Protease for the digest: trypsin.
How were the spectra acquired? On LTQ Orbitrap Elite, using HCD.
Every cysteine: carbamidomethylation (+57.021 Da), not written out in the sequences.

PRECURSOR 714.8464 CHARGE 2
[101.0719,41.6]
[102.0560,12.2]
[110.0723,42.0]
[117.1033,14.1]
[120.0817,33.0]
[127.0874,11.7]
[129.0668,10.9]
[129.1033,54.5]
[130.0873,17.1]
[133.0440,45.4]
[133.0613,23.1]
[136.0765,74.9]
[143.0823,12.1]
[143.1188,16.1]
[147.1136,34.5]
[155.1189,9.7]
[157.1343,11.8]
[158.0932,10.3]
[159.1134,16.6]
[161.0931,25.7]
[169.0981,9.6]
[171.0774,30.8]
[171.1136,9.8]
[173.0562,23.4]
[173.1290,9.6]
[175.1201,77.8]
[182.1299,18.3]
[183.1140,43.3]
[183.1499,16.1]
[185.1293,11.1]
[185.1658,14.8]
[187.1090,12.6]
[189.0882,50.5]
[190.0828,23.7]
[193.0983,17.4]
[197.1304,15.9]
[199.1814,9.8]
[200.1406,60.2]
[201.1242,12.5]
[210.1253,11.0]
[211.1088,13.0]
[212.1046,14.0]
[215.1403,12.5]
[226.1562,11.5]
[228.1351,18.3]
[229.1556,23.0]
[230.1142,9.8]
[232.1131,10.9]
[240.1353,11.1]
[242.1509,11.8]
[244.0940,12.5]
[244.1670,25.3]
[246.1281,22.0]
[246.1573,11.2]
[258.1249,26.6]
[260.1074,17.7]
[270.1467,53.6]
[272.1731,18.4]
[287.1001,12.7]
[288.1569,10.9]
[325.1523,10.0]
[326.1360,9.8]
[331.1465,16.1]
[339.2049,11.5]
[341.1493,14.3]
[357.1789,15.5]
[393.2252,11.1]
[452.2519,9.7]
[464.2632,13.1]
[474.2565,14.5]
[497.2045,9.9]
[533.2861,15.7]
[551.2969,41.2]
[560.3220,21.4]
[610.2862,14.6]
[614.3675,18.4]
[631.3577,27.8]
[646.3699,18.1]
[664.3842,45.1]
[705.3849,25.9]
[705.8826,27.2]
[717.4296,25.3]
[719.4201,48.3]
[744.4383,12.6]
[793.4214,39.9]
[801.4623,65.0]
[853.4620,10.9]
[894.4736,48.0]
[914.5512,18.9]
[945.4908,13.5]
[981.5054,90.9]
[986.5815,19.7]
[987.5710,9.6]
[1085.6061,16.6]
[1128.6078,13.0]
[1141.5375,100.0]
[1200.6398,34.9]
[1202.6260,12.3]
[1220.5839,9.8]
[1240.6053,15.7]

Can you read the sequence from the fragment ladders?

From precursor m/z 714.8464 and charge 2+, the neutral mass comes to 1427.678 Da.

y series, C-terminal residue first, counted from water plus a proton (19.018):
y1 175.1201: +156.1023 = R
y2 246.1573: +71.0372 = A
y3 393.2252: +147.0679 = F
y4 464.2632: +71.0380 = A
y5 551.2969: +87.0337 = S
y6 664.3842: +113.0873 = L/I
y7 793.4214: +129.0372 = E
y8 894.4736: +101.0522 = T
y9 981.5054: +87.0318 = S
y10 1141.5375: +160.0321 = C(+57.02)
y11 1240.6053: +99.0678 = V
Step from the final y ion to the whole peptide (MH+): 188.08 = tentatively G + M, or S + T, order unknown

b series, read from the N-terminus, beginning at a proton (1.007):
b2 189.0882: +188.0809 = tentatively G + M, or S + T, order unknown
b3 288.1569: +99.0687 = V

Partial sequence: <gap 188.0809>VCSTELSAFAR. Mass does not tell L from I, so L stands for either.

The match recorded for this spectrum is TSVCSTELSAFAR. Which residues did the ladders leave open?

Gap 188.0809 -> TS (188.080)
Calculated mass 1427.671 Da; observed 1427.678 Da.

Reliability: 99%
Explained peaks: {"102.0560": "immonium E", "120.0817": "immonium F", "133.0440": "immonium C(cam)", "158.0932": "y1-NH3", "161.0931": "a2", "171.0774": "b2-H2O", "175.1201": "y1", "189.0882": "b2", "246.1573": "y2", "270.1467": "b3-H2O", "288.1569": "b3", "393.2252": "y3", "464.2632": "y4", "533.2861": "y5-H2O", "551.2969": "y5", "646.3699": "y6-H2O", "664.3842": "y6", "793.4214": "y7", "894.4736": "y8", "981.5054": "y9", "1141.5375": "y10", "1240.6053": "y11"}